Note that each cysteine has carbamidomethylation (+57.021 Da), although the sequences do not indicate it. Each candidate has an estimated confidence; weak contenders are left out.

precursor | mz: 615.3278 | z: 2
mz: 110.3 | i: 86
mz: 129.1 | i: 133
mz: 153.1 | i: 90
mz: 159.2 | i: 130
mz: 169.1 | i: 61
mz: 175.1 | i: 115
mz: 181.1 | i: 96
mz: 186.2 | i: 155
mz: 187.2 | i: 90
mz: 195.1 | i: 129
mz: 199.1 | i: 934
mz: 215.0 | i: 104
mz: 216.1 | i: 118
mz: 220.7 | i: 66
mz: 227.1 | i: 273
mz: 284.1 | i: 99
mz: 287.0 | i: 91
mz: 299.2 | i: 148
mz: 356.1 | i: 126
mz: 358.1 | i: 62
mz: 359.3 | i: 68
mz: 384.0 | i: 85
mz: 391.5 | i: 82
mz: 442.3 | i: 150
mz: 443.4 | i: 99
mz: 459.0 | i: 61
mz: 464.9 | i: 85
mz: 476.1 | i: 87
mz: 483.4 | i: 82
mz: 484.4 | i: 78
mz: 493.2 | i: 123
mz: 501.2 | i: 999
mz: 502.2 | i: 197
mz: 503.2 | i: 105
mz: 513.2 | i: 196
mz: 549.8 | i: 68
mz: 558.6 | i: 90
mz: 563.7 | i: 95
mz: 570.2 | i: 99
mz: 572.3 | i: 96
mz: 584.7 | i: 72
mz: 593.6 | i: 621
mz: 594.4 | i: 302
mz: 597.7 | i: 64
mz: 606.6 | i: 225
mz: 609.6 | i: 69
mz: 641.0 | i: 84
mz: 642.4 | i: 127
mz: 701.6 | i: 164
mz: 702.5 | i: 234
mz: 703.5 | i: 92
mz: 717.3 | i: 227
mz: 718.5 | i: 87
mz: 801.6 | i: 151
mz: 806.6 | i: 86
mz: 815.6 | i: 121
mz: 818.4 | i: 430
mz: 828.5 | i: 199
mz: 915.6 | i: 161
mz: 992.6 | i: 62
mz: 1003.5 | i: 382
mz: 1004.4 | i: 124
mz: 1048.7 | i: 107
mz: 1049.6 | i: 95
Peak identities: 175.1 [y1 +R]; 501.2 [y4 +PTQ]; 717.3 [y6 +TD]; 359.3 [y6++]; 818.4 [y7 +T]; 1003.5 [y9 +GQ]; 227.1 [b2 +LL]; 284.1 [b3 +G]; 513.2 [b5 +QT]; 549.8 [y10-H2O++]; 199.1 [a2]; 606.6 [precursor-H2O++]; 502.2 [y4 isotope]; 718.5 [y6 isotope]; 1004.4 [y9 isotope]
Proposed peptides: {"LLGQTTDPTQR": "99%"}
Modified residues: none; Chemical formula: C51H88N16O19; Monoisotopic mass: 1228.6412 Da; Error: -0.1 ppm; Precursor neutral mass: 1228.641 Da; Order not shown by the fragments: T6-D7, P8-Q10

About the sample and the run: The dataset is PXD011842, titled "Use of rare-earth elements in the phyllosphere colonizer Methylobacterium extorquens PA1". The material is from Methylorubrum extorquens PA1. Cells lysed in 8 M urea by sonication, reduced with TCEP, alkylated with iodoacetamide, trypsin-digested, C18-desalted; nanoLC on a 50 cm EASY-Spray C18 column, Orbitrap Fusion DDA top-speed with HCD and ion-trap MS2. Experimental condition: strain: PA1; material: bacterial cells. Proteins were digested with trypsin. Data were collected with HCD fragmentation on Orbitrap Fusion. Expect fragment mass errors of up to 0.5 m/z.